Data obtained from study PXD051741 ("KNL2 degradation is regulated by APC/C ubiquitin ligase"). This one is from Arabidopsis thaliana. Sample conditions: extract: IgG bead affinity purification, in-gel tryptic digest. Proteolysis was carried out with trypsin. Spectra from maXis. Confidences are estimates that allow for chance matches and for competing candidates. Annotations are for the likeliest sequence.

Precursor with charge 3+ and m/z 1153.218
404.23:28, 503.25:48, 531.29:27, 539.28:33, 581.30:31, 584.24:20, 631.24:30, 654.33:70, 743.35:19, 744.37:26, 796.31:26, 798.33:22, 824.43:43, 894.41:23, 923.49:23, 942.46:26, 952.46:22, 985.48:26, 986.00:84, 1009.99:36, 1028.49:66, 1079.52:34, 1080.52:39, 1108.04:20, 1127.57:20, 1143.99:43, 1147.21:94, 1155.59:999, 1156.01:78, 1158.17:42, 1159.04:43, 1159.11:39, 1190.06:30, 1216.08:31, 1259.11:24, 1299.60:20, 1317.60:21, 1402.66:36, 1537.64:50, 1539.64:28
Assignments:
* 531.29 = y4
* 942.46 = y7 +TFY
* 1079.52 = y8 +H
* 1402.66 = y10 +WH
* 952.46 = y14(2+)
* 1009.99 = y15(2+) +D
* 503.25 = b4
* 1299.60 = b21-18(2+)
* 1147.21 = precursor-17(3+)
* 1080.52 = y8 13C
Candidate peptides: {"YPIEHGIVNNWDDMEKIWHHTFYNELR selected as M+1": "fairly confident, 85%", "anything else": "doubtful, 15%"}
Chemical formula: C159H222N42O44S; Theoretical neutral mass: 3455.6146 Da; Matched intensity: 16%; Observed mass: 3456.632 Da (M+1 peak)